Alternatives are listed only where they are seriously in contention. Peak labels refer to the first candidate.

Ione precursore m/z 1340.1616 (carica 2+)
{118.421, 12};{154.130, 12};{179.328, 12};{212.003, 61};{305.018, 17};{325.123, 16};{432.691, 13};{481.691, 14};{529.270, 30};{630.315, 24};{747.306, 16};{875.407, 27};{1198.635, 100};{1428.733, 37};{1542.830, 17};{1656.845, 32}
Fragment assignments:
529.270: y5+
630.315: y6+ +T
875.407: y9+ +TGS
1198.635: y12+ +PIL
1428.733: y14+ +ET
1656.845: y16+ +DI
Top candidate: SFLDENGFLDIETPILTGSTPEGAR
Chance of being right: 0.90
Precursor mass error: +0.4 ppm | Matched intensity: 57% | Bond coverage: 6 of 24 | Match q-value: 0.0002 | From protein: Aspartate--tRNA(Asp/Asn) ligase (aspS, O32038) | Position in protein: 156-180 | Precursor neutral mass: 2678.309 Da | Residues the ladder does not order: S1-L9, D10-I11, E12-T13, P14-L16, T17-S19, P21-R25

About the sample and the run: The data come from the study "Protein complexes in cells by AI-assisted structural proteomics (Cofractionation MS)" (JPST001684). Derived from Bacillus subtilis subsp. subtilis str. 168. Conditions of this sample: strain: 168. Peptides were produced with trypsin as the protease. Spectra from Q Exactive.